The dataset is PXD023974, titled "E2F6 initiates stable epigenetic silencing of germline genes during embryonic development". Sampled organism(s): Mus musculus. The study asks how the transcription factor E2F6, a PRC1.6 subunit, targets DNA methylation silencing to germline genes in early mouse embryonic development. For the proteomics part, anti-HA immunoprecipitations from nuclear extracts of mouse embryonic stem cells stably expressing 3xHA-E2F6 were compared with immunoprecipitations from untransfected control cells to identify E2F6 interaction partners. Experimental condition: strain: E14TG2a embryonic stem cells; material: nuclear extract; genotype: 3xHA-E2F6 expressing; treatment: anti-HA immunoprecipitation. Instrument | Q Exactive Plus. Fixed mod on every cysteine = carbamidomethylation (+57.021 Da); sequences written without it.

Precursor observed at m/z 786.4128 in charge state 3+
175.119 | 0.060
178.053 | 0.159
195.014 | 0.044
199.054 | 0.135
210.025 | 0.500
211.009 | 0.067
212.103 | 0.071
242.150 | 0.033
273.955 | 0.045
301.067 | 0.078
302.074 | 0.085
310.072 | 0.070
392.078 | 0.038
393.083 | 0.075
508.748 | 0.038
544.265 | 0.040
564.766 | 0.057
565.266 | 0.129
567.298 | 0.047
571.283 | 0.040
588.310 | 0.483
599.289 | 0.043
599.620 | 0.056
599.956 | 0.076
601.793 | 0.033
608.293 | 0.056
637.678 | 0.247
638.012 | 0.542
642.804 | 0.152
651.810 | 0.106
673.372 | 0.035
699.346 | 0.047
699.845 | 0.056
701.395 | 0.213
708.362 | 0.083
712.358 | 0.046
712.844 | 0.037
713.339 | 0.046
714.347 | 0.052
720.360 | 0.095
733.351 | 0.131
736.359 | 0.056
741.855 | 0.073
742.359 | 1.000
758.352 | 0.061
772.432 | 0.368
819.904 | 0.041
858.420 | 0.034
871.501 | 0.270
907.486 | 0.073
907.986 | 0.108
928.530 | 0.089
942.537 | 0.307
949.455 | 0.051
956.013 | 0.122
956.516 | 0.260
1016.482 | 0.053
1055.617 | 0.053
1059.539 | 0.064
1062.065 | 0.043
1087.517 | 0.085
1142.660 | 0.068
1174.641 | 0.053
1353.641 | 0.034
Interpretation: IQRM[Oxidation]PSESAAQSLAVALPSQTR 0.99
PTMs: oxidation on M4
Chemical formula: C98H169N31O34S
Matched intensity: 34%
Cleavages seen: 12 of 21
Peaks accounted for: y(1) 175.119, y(5) 588.310, y(6) 701.395, y(7) 772.432, y(8) 871.501, y(9) 942.537, y(10) 1055.617, y(11) 1142.660, b(2) 242.150, b(7) 858.420, b(9) 1016.482, b(9)^2+ 508.748, b(10) 1087.517, b(10)^2+ 544.265, b(11)^2+ 608.293, b(12)^2+ 651.810, y(5)-NH3 571.283, b(11)-H2O^2+ 599.289, b(12)-H2O^2+ 642.804, b(13)-H2O^2+ 699.346, b(13)-NH3^2+ 699.845, a(10) 1059.539